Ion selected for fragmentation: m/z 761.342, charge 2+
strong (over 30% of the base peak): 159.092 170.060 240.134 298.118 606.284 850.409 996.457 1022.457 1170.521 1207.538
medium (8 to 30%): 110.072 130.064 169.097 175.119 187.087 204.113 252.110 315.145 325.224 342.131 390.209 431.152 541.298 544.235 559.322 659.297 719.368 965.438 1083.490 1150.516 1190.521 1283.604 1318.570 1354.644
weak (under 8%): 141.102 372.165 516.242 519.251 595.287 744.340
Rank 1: WQGQGDMLSENTR (near certain)
Formula: C62H96N20O23S | Calculated monoisotopic mass: 1520.6678 Da | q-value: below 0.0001 | Protein match: Type I restriction enzyme endonuclease subunit (hsdR, A0AAI8QI75) | Protein positions: 218-230 | Organism: Helicobacter cinaedi | Neutral mass: 1520.669 Da
Ions assigned: 159.092 (Imm-W), 175.119 (y1), 298.118 (b2-NH3), 315.145 (b2), 372.165 (b3), 390.209 (y3), 519.251 (y4), 606.284 (y5), 659.297 (y12-H2O^2), 719.368 (y6), 850.409 (y7), 965.438 (y8), 1022.457 (y9), 1150.516 (y10), 1190.521 (y11-NH3), 1207.538 (y11), 1318.570 (y12-NH3)

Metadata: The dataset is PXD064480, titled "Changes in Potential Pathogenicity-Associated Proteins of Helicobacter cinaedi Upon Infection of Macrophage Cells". Source species: Helicobacter cinaedi CCUG 18818 = ATCC BAA-847. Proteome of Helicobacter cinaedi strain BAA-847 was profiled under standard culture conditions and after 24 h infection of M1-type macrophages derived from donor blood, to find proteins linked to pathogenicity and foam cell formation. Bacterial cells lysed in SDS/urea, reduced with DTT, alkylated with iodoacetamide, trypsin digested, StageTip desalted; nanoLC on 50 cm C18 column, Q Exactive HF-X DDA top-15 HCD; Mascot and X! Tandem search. The digestion used trypsin.